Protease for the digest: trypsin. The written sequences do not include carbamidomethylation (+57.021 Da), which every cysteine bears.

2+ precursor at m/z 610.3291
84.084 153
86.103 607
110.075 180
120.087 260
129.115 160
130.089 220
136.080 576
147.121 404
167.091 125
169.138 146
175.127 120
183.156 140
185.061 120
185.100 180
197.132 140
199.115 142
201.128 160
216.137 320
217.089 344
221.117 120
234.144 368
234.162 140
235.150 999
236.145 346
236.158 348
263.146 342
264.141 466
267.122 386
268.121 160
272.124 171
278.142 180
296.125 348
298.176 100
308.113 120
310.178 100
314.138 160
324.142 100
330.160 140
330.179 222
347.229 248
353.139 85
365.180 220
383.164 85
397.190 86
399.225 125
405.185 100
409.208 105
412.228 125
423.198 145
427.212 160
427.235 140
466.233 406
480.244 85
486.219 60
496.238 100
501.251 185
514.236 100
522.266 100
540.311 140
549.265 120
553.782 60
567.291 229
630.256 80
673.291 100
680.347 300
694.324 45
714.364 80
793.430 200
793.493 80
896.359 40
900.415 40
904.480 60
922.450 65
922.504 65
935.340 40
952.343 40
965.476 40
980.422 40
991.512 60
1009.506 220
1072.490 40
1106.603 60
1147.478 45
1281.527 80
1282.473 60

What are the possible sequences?
#1 LPSEIITTSMK (99%)

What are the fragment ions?
130.089 (y1-NH3), 183.156 (a2), 278.142 (y2), 298.176 (b3), 365.180 (y3), 399.225 (a4), 409.208 (b4-H2O), 427.212 (b4), 466.233 (y4), 496.238 (y9-H2O^2), 540.311 (b5), 549.265 (y5-H2O), 553.782 (y10^2), 567.291 (y5), 680.347 (y6), 793.430 (y7), 904.480 (y8-H2O), 922.504 (y8), 991.512 (y9-H2O), 1009.506 (y9), 1106.603 (y10)

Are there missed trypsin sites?
There are none.

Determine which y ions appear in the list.
y2, y3, y4, y5, y6, y7, y8, y9 and y10.